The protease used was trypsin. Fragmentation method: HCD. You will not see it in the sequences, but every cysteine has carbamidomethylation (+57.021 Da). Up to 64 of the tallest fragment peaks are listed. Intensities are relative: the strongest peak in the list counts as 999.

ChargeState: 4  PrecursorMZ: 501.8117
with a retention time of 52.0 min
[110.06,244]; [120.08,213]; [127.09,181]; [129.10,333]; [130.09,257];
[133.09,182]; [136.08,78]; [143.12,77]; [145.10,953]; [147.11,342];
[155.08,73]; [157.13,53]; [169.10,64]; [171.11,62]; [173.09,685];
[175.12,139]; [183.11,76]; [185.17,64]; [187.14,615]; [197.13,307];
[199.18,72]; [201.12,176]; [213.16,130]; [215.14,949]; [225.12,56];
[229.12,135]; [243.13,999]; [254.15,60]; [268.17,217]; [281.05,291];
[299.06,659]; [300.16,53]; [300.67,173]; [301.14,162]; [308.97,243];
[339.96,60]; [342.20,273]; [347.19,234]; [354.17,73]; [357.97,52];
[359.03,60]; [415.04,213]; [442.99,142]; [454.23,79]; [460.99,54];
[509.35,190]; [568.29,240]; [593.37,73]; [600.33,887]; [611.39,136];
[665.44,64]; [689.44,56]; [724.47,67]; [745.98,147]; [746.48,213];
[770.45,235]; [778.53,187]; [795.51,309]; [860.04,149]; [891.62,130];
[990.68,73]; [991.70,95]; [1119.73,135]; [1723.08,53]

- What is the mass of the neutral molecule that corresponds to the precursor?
  Multiplying (m/z − 1.00728) by 4 gives a neutral mass of 2003.218 Da.

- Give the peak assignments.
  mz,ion
147.11,y(1)
347.19,y(3)
600.33,y(6)
300.67,y(6)++
770.45,y(8)
689.44,y(13)++
745.98,y(14)++
795.51,y(15)++
860.04,y(16)++
611.39,y(17)+++
173.09,b(2)
129.10,y(1)-H2O
130.09,y(1)-NH3
155.08,b(2)-H2O
268.17,b(3)-H2O
145.10,a(2)
254.15,PGV internal
300.16,VAE internal
342.20,LEV internal
454.23,PGVAE internal
509.35,PKIGL internal
746.48,y(14)++ isotope

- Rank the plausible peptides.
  {"ATLEVILRPKIGLPGVAEK": "very strong"}

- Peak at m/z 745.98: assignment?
  m/z: 745.98 | Ion: y(14)++ | Description: the last 14 residues (ILRPKIGLPGVAEK), charge 2+

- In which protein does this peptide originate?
  Exosome complex component RRP46 (EXOSC5, Q9NQT4), residues 74 to 92.